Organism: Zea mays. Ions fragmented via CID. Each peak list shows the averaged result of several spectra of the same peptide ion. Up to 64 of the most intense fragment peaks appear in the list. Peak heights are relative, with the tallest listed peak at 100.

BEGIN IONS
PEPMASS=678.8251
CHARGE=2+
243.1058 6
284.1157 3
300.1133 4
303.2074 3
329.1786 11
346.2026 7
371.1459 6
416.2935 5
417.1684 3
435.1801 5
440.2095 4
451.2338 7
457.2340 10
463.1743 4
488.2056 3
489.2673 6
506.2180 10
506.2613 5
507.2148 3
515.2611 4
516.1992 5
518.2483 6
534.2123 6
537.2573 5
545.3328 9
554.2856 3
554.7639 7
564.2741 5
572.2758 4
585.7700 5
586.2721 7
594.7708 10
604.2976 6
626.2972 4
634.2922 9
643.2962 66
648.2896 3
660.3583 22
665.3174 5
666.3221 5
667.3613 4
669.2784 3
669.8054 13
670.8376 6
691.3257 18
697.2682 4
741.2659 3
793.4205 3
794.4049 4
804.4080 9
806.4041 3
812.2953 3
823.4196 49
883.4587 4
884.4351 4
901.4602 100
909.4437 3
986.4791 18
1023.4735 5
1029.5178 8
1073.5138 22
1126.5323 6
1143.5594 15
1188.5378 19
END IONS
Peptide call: APDSYYDELKR 99%
Modifications: none | Formula: C60H89N15O21 | Calculated monoisotopic mass: 1355.6357 Da | Cleavages seen: 9 of 10
Fragment ions:
303.2074: y_2
416.2935: y_3
545.3328: y_4
660.3583: y_5
823.4196: y_6
986.4791: y_7
1073.5138: y_8
537.2573: y_8++
1188.5378: y_9
594.7708: y_9++
643.2962: y_10++
284.1157: b_3
371.1459: b_4
534.2123: b_5
697.2682: b_6
812.2953: b_7
585.7700: y_9-H2O++
634.2922: y_10-H2O++
516.1992: b_5-H2O
506.2180: a_5
669.2784: a_6
669.8054: prec-H2O++
300.1133: internal PDS
463.1743: internal PDSY
741.2659: internal PDSYYD
507.2148: a_5 13C
586.2721: y_9-H2O++ 13C